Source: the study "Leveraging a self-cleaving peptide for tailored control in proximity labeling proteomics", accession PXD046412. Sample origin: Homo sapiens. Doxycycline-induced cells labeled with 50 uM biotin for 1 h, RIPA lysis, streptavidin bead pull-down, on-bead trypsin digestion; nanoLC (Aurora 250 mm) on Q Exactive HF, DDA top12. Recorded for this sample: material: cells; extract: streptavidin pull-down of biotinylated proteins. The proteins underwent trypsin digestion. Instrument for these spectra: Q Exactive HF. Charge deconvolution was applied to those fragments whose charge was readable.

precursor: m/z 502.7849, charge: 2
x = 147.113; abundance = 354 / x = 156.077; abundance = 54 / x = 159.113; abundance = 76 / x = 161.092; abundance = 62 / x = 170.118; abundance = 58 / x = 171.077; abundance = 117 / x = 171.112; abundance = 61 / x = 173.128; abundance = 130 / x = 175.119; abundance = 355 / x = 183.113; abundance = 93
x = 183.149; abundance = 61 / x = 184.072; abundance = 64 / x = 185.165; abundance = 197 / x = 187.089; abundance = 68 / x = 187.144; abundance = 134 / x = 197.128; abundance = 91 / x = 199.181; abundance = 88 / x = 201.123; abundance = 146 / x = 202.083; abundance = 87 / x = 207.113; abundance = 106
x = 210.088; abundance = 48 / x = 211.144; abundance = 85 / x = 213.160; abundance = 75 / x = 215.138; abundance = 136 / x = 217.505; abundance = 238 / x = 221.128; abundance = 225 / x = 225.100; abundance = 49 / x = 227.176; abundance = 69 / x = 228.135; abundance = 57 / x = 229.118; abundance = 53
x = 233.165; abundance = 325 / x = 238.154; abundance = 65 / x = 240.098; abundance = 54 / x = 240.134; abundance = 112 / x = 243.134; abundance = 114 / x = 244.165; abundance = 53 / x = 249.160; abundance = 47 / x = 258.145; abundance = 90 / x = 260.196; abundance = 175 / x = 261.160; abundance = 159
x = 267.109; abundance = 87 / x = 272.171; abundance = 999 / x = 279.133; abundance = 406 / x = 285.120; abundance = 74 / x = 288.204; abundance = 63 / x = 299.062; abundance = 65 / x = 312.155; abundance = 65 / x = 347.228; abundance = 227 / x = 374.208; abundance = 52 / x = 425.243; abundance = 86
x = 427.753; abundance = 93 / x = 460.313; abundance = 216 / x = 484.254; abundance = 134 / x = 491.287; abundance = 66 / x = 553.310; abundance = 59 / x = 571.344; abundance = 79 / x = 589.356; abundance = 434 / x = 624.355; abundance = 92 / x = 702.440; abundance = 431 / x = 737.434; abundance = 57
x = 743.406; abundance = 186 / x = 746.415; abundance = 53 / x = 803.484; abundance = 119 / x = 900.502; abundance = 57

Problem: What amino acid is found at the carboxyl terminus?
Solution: K, that is, lysine.

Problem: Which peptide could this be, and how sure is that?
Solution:
* GGSTLELSLK (confident)

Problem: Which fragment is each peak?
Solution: {"589.356": "y5", "702.440": "y6", "147.113": "y1", "347.228": "y3", "460.313": "y4", "260.196": "y2", "803.484": "y7", "202.083": "b3", "571.344": "y5-H2O", "285.120": "b4-H2O", "184.072": "b3-H2O"}

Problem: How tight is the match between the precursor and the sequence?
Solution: The expected m/z is 502.7848, making the error +0.3 ppm.